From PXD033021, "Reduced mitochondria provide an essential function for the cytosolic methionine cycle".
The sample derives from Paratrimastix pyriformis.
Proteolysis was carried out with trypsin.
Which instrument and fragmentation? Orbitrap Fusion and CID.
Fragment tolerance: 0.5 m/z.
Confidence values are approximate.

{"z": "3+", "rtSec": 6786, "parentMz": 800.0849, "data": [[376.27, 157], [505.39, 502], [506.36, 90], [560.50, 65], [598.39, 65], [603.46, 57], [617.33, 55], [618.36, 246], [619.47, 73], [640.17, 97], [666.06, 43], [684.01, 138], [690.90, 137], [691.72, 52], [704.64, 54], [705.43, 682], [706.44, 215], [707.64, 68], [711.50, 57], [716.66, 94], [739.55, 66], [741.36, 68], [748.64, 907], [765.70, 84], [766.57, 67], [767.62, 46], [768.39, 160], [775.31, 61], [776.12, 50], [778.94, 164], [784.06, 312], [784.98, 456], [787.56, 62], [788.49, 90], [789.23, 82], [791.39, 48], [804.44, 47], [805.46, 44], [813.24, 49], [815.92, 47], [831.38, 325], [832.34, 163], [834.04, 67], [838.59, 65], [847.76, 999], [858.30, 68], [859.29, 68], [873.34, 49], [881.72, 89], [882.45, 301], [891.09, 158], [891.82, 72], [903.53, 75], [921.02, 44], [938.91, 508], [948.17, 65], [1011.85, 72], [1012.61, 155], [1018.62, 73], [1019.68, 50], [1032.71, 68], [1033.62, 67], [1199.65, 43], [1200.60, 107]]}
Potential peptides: {"(+229.16)-TDHTFPTGFM(+15.99)DVVSIEK(+229.16)": "99%"}
Modifications: a TMT 6/10/11-plex tag on the N-terminus, oxidation on M10 and a TMT 6/10/11-plex tag on K17
Monoisotopic mass: 2397.2292 Da
Precursor mass error: +1.5 ppm
Share of listed intensity explained: 55%
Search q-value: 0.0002
Protein: 40S ribosomal protein S4 (PAPYR_1724, A0ABQ8UVP0)
Protein positions: 78-94
Neutral mass: 2397.233 Da
Order taken from the database: T1-F5, P6-F9
Fragment assignments:
| m/z | ion |
|---|---|
| 376.27 | y1 +K(+229.16) |
| 505.39 | y2 +E |
| 618.36 | y3 +I |
| 705.43 | y4 +S |
| 804.44 | y5 +V |
| 903.53 | y6 +V |
| 1018.62 | y7 +D |
| 784.06 | y12(2+) |
| 831.38 | b5 |
| 617.33 | b9(2+) |
| 690.90 | b10(2+) +M(+15.99) |
| 748.64 | b11(2+) +D |
| 847.76 | b13(2+) +VV |
| 891.09 | b14(2+) +S |
| 506.36 | y2 iso1 |
| 619.47 | y3 iso1 |
| 706.44 | y4 iso1 |
| 832.34 | b5 iso1 |
| 1019.68 | y7 iso1 |